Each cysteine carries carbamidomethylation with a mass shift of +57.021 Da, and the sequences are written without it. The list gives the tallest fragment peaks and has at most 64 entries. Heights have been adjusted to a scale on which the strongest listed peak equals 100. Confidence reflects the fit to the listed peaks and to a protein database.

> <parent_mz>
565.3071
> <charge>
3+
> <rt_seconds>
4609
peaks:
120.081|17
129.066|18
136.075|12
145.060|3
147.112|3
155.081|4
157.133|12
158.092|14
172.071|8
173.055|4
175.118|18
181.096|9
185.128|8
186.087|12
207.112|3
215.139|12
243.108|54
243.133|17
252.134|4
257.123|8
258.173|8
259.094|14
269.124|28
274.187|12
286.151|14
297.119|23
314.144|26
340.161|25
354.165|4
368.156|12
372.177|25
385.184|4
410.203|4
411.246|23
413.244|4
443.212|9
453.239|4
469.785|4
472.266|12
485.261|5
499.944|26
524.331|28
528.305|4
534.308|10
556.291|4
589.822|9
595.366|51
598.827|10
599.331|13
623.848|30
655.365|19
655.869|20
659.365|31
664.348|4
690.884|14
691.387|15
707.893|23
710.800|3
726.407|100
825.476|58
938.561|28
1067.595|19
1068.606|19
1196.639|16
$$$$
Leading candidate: AGNAALEELVMALHVR
Probability: 99%
Molecular formula: C73H124N22O22S
Intensity explained: 75%
From protein: 2-isopropylmalate synthase (leuA, P48576)
Organism: Synechocystis sp.
Observed mass: 1692.899 Da
Order not shown by the fragments: A1-G2
Matched peaks: 175.118: y(1); 274.187: y(2); 411.246: y(3); 524.331: y(4); 595.366: y(5); 726.407: y(6); 825.476: y(7); 413.244: y(7)^2+; 938.561: y(8); 469.785: y(8)^2+; 1067.595: y(9); 534.308: y(9)^2+; 1196.639: y(10); 598.827: y(10)^2+; 655.365: y(11)^2+; 690.884: y(12)^2+; 129.066: b(2); 243.108: b(3); 314.144: b(4); 385.184: b(5); 158.092: y(1)-NH3; 589.822: y(10)-H2O^2+; 297.119: b(4)-NH3; 368.156: b(5)-NH3; 286.151: a(4); 157.133: int AL-CO; 172.071: int GN; 185.128: int AL; 186.087: int NA; 215.139: int LE-CO; 243.133: int LE; 257.123: int NAA; 259.094: int EE; 354.165: int LEE-H2O; 372.177: int LEE; 443.212: int ALEE; 485.261: int LEEL; 599.331: y(10)^2+ M+1; 655.869: y(11)^2+ M+1; 691.387: y(12)^2+ M+1; 1068.606: y(9) M+1

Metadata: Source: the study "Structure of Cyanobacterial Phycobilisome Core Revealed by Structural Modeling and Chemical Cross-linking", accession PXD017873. Species of origin: Synechocystis sp. PCC 6803 substr. GT-S. Conditions of this sample: treatment: BS3 chemical cross-linking. Protease used: trypsin. The instrument used was Q Exactive HF.